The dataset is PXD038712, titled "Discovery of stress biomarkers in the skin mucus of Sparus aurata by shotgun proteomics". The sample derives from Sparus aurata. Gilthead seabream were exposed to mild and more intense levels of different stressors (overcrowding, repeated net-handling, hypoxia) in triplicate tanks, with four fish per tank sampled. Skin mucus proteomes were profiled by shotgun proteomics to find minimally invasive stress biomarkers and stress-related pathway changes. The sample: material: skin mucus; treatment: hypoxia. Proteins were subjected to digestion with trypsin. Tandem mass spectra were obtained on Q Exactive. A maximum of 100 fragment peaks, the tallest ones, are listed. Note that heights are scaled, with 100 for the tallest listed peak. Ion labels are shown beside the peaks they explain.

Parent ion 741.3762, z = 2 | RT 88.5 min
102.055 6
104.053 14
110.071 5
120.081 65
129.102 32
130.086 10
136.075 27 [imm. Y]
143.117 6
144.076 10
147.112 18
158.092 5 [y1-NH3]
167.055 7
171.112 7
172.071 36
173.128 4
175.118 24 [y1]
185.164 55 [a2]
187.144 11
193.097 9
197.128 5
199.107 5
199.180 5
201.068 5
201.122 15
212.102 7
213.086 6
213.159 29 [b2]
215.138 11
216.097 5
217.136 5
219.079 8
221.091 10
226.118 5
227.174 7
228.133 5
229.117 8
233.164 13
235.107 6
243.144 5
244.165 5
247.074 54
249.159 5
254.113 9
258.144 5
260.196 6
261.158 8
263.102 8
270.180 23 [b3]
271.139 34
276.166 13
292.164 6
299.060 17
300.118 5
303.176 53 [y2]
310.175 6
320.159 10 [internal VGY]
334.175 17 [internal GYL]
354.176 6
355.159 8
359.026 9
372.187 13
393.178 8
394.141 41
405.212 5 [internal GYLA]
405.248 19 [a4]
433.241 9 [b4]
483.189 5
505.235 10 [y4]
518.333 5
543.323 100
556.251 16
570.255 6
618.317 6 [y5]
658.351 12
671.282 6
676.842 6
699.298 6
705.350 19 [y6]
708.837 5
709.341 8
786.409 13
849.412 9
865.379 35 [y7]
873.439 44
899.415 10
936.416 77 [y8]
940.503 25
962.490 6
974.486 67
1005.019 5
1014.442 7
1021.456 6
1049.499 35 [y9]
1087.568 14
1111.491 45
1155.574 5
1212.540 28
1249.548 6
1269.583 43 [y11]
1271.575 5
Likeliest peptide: LVGYLAC[Carbamidomethyl]SLSDQR
Assignment confidence: almost certain
Modified residues: carbamidomethylation on C7
Formula: C63H104N18O21S
Monoisotopic mass: 1480.7344 Da
Backbone bonds with an ion: 10 of 12
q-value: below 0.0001
From protein: S100 calcium binding protein U (s100u, A0A671UU33)
Location: 71-83
Protein's organism: Sparus aurata
Observed mass: 1480.738 Da
Likely also present: MDFLTSQDPAVTR (2+, m/z 740.86): b2 247.074, y2 276.166, b3 394.141, y5 543.323, y6 658.351, y7 786.409, y8 873.439, y9 974.486, y10 1087.568